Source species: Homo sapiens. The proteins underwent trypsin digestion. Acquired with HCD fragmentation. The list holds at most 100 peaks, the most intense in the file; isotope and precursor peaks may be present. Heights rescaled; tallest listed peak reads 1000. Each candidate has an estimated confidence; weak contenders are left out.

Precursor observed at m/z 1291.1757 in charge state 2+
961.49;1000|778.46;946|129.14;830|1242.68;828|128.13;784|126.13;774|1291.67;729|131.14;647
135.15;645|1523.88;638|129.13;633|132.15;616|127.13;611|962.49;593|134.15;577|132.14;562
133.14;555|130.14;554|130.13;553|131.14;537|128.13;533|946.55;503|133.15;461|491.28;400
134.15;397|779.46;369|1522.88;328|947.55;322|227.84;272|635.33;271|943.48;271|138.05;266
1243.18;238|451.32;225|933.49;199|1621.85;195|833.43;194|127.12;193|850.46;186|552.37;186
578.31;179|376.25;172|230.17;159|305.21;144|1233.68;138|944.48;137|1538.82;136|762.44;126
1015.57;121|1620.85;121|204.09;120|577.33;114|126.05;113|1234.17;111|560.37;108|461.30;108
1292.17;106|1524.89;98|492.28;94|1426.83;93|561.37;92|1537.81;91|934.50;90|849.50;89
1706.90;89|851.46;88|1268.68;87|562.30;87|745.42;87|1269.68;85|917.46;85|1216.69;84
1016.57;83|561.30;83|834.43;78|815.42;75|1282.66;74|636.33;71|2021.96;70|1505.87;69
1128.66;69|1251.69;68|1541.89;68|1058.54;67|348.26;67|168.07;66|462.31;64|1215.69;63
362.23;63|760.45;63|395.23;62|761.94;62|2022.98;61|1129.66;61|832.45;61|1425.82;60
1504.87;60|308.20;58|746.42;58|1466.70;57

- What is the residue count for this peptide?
  The peptide has 19 residues.

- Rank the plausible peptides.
  (+304.21)-ADSGPTQPPLSLS(+79.97)PAPETK(+304.21)
Match confidence: 99%

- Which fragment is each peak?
  * 451.32 = y1
* 552.37 = y2
* 778.46 = y4
* 849.50 = y5
* 946.55 = y6
* 1620.85 = y12
* 376.25 = b1
* 491.28 = b2
* 578.31 = b3
* 635.33 = b4
* 833.43 = b6
* 961.49 = b7
* 1058.54 = b8
* 1268.68 = b10
* 760.45 = y4-H2O
* 1015.57 = y7-H3PO4
* 1128.66 = y8-H3PO4
* 1215.69 = y9-H3PO4
* 1425.82 = y11-H3PO4
* 1522.88 = y12-H3PO4
* 761.94 = y12-H3PO4²⁺
* 815.42 = b6-H2O
* 943.48 = b7-H2O
* 1537.81 = b13-H3PO4
* 348.26 = a1
* 933.49 = a7
* 1282.66 = p-NH3²⁺
* 308.20 = internal PPL
* 395.23 = internal PPLS
* 305.21 = tag ion
* 126.13 = tag reporter
* 127.12 = tag reporter
* 127.13 = tag reporter
* 128.13 = tag reporter
* 128.13 = tag reporter
* 129.13 = tag reporter
* 129.14 = tag reporter
* 130.13 = tag reporter
* 130.14 = tag reporter
* 131.14 = tag reporter
* 131.14 = tag reporter
* 132.14 = tag reporter
* 132.15 = tag reporter
* 133.14 = tag reporter
* 133.15 = tag reporter
* 134.15 = tag reporter
* 134.15 = tag reporter
* 135.15 = tag reporter
* 492.28 = b2 M+1
* 636.33 = b4 M+1
* 779.46 = y4 M+1
* 834.43 = b6 M+1
* 934.50 = a7 M+1
* 944.48 = b7-H2O M+1
* 947.55 = y6 M+1
* 962.49 = b7 M+1
* 1016.57 = y7-H3PO4 M+1
* 1129.66 = y8-H3PO4 M+1
* 1216.69 = y9-H3PO4 M+1
* 1269.68 = b10 M+1
* 1426.83 = y11-H3PO4 M+1
* 1538.82 = b13-H3PO4 M+1
* 1621.85 = y12 M+1

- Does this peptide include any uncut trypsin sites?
  No missed sites.

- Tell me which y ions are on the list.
  y1, y2, y4, y5, y6 and y12.